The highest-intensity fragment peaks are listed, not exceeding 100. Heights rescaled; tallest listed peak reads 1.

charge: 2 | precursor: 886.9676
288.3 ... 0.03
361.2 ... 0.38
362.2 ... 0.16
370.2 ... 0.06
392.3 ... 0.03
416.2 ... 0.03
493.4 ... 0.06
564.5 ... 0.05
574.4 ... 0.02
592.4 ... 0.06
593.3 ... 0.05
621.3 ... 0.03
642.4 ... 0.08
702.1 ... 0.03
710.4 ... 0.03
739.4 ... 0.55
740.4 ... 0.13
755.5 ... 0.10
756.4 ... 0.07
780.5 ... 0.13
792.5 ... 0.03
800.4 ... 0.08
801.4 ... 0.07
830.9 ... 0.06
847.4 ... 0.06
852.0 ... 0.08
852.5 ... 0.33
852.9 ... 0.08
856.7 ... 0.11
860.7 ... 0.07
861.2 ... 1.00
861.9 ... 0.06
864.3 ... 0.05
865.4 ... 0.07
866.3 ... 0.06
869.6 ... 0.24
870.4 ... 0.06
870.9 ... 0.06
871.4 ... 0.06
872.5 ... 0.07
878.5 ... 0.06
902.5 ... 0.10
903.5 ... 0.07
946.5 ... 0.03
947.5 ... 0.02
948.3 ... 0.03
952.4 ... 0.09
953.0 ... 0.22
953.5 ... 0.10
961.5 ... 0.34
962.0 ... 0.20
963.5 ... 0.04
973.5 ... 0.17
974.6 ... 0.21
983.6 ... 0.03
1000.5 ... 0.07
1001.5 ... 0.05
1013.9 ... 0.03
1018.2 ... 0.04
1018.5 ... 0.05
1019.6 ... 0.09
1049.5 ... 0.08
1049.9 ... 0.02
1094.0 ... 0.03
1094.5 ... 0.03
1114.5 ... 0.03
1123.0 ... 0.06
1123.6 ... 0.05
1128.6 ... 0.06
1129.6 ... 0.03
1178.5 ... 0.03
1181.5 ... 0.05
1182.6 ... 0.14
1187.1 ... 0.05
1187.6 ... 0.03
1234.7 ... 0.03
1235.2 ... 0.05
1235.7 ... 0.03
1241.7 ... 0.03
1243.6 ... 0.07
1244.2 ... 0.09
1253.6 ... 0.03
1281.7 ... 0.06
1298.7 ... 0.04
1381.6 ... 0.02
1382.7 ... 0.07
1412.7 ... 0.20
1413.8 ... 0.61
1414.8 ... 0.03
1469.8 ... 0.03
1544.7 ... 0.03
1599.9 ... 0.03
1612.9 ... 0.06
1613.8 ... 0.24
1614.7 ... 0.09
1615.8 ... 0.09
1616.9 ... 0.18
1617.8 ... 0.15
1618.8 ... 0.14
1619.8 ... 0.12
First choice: [+304.2071]-STVYFAPNIDWR
How sure: 90%
Other possibilities: none in contention
Modifications: a TMTpro tag on the N-terminus
Elemental formula: C77[13C]7H122N18[15N]2O22
Mass error: -0.7 ppm
Bonds covered: 7 of 11
Ion assignments: 361.2: y2 | 800.4: y6 | 871.4: y7 | 1018.5: y8 | 1181.5: y9 | 1381.6: y11 | 392.3: b1 | 493.4: b2 | 592.4: b3 | 755.5: b4 | 902.5: b5 | 973.5: b6 | 1412.7: b10 | 1000.5: y8-H2O | 574.4: b3-H2O | 564.5: a3 | 903.5: b5 isotope

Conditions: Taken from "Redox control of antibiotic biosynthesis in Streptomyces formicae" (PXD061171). Source species: Streptomyces formicae. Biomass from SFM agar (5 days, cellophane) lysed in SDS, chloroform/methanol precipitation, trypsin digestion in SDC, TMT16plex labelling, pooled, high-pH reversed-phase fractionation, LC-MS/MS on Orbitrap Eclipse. Sample details: material: whole-cell biomass; medium: SFM agar; time: 5 days growth. Digestion was done with trypsin. The measurements used Orbitrap Eclipse as the mass spectrometer and CID for fragmentation. Fragment masses are of low resolution, good to about 0.5 m/z.